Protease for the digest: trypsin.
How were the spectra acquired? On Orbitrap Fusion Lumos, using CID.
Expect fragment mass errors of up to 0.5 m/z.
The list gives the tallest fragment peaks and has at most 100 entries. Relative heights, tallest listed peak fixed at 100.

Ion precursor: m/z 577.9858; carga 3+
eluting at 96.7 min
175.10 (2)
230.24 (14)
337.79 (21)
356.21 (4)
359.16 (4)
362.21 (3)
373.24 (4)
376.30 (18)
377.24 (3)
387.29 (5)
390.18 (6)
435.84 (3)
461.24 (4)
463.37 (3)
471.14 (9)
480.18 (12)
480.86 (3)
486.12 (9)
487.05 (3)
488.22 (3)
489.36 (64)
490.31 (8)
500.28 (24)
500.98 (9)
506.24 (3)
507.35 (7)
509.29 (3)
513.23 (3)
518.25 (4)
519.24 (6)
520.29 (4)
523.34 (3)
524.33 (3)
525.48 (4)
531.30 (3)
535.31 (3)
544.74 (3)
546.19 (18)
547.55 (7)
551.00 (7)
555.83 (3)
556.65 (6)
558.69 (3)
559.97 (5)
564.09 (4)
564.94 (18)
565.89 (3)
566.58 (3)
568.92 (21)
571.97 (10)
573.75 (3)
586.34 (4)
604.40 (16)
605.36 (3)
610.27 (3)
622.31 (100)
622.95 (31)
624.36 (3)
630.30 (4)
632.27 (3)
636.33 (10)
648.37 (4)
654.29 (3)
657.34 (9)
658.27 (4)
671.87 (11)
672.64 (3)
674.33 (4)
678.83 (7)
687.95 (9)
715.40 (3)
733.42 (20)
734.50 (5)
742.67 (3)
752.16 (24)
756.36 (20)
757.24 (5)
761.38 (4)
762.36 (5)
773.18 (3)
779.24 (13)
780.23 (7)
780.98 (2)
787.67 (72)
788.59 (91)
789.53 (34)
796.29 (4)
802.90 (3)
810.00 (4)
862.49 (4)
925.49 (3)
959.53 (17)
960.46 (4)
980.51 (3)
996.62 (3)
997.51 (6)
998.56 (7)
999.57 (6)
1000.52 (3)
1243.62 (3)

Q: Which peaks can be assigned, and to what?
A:
mz,ion
376.30,y1
489.36,y2
604.40,y3
733.42,y4
862.49,y5
959.53,y6
480.18,y6^2
636.33,y9^2
671.87,y10^2
390.18,b1
461.24,b2
518.25,b3
674.33,b4
337.79,b4^2
387.29,b5^2
435.84,b6^2
564.94,b8^2
1243.62,b9
622.31,b9^2
678.83,b10^2
586.34,y3-18
715.40,y4-18
657.34,b4-17
756.36,b5-17
362.21,a1
500.28,b7^2 or b3-18
571.97,p-18^3
377.24,y1 13C
605.36,y3 13C
658.27,b4-17 13C
734.50,y4 13C
757.24,b5-17 13C
960.46,y6 13C

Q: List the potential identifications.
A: (+229.16)-C(+57.02)AGRVPEEDLK(+229.16)
Reliability: confident
Alternatives: none close

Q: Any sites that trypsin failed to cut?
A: 1; cleavage was missed after R4.

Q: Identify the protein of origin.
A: T-complex protein 1 subunit eta (Cct7, A0A8I6AR12), residues 310 to 320; it is shared, with other genes numbering 1.